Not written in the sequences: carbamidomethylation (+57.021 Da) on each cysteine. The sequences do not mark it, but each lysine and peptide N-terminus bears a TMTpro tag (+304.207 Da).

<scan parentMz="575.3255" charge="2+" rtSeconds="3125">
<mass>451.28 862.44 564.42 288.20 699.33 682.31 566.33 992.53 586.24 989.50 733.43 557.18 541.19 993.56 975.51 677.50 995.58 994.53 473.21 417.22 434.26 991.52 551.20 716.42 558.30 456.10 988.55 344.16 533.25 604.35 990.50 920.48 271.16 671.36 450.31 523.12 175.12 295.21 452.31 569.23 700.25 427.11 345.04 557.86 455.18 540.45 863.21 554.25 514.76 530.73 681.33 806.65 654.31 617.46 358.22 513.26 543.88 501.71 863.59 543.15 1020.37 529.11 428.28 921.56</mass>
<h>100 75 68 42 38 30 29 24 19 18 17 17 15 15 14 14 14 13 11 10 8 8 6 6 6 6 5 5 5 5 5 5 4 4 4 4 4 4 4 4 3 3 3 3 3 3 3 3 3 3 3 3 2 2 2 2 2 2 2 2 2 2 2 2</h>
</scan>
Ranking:
1. EVAEELR (0.99)
Formula: C43[13C]7H85N11[15N]2O17
Calculated mass: 1148.6362 Da
Explained intensity: 38%
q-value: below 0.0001
Order not shown by the fragments: none
Fragment annotation:
175.12 y1
271.16 y2-NH3
288.20 y2
417.22 y3
434.26 b1
533.25 b2
566.33 p-H2O++
586.24 b3-H2O
604.35 b3
617.46 y5
699.33 y6-NH3
700.25 y6-NH3 isotope
716.42 y6
733.43 b4
862.44 b5
975.51 b6

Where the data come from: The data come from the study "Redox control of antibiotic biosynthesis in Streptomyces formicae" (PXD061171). Species: Streptomyces formicae. Protease used: trypsin. Instrument: Orbitrap Eclipse (fragmentation by CID). Low-resolution MS/MS; allow 0.5 m/z on fragment masses.